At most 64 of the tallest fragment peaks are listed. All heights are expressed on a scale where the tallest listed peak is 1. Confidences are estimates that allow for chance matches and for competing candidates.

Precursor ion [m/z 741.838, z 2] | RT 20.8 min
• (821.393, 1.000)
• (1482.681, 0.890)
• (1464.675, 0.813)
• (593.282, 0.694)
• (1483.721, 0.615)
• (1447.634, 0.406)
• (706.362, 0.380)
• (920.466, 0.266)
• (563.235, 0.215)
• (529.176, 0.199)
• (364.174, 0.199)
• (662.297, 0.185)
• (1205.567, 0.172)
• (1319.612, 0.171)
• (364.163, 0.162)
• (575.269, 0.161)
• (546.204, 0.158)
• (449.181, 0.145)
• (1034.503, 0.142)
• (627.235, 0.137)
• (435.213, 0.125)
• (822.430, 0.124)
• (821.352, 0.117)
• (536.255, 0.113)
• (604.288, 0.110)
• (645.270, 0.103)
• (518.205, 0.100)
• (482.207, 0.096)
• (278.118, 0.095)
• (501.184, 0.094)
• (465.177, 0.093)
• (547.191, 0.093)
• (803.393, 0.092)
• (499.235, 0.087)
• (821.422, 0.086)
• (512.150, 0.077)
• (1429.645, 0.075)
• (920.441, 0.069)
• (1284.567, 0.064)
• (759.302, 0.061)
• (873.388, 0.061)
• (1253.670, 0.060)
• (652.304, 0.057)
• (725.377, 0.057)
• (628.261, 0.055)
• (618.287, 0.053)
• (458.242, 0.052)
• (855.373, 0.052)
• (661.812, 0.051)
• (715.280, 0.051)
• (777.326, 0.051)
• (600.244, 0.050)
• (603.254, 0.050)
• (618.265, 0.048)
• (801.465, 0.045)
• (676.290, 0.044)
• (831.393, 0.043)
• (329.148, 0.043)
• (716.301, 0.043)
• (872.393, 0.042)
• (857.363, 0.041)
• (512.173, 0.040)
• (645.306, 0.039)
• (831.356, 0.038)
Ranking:
* YNGNNVDLGTAC[Carbamidomethyl]GK [confident]
Modified residues: carbamidomethylation on C12
Molecular formula: C60H95N19O23S
Monoisotopic mass: 1481.6569 Da
Share of listed intensity explained: 54%
Cleavages seen: 10 of 13
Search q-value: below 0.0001
Measured neutral mass: 1481.661 Da
Residues the ladder does not order: G3-N4, C12-K14
Ion assignments: y8 at 821.393, prec at 1482.681, y6 at 593.282, y7 at 706.362, y9 at 920.466, b5 at 563.235, b6 at 662.297, y12 at 1205.567, y13 at 1319.612, y3 at 364.163, y6-H2O at 575.269, b5-NH3 at 546.204, b4 at 449.181, y10 at 1034.503, y4 at 435.213, y5 at 536.255, b6-NH3 at 645.270, b2 at 278.118, y8-H2O at 803.393, b7-H2O at 759.302, b8-NH3 at 873.388, b7 at 777.326, internal-NVD at 329.148, b8-H2O at 872.393

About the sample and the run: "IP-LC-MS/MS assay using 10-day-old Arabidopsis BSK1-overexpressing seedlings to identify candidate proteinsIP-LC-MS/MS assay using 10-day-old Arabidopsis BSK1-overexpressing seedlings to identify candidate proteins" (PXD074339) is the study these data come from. Organism(s): Arabidopsis thaliana. Recorded for this sample: material: seedlings; time: 10 days; extract: anti-GFP immunoprecipitation. Digest: trypsin. Instrument: timsTOF Pro, CID.